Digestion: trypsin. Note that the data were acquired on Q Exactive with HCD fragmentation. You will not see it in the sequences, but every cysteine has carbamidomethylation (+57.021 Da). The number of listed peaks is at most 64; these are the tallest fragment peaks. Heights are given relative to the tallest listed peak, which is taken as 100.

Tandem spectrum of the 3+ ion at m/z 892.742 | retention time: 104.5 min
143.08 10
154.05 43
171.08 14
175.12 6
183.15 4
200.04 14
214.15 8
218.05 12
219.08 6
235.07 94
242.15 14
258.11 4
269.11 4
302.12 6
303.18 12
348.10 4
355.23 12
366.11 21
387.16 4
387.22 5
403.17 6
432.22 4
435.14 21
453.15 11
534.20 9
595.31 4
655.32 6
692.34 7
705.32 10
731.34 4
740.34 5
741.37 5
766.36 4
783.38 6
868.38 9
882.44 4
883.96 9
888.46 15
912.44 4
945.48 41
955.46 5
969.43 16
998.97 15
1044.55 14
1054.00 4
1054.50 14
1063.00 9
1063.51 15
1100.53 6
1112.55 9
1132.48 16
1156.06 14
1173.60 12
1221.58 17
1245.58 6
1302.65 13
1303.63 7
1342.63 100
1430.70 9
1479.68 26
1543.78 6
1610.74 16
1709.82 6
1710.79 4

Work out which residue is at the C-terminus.
Residue: arginine (R).

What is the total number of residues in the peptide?
It contains 23 residues.

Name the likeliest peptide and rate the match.
1. SM(+15.99)MSVQSSLVMHPIYTYGSEEQR, 98%

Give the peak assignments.
ion	m/z
y1	175.12
y2	303.18
y3	432.22
y6	705.32
y7	868.38
y8	969.43
y9	1132.48
y10	1245.58
y11	1342.63
y12	1479.68
y12++	740.34
y13	1610.74
y16++	955.46
y17++	998.97
y18++	1063.00
y19++	1112.55
y20++	1156.06
y21++	1221.58
b2	235.07
b3	366.11
b4	453.15
y12-H2O++	731.34
y18-H2O++	1054.00
y18-NH3++	1054.50
b2-CH4SO	171.08
b3-CH4SO	302.12
b3-H2O	348.10
b4-H2O	435.14
b5-H2O	534.20
MS internal	219.08
EQ internal	258.11
MH internal	269.11
SSLV internal	387.22
y18++ iso1	1063.51
Another precursor seems to contribute: QLLQEEVGPVGVETMR/2 at m/z 892.97, with b2 242.15, b3 355.23, y6 692.34, y8 888.46, y9 945.48, y10 1044.55, y11 1173.60, y13 1430.70, y14 1543.78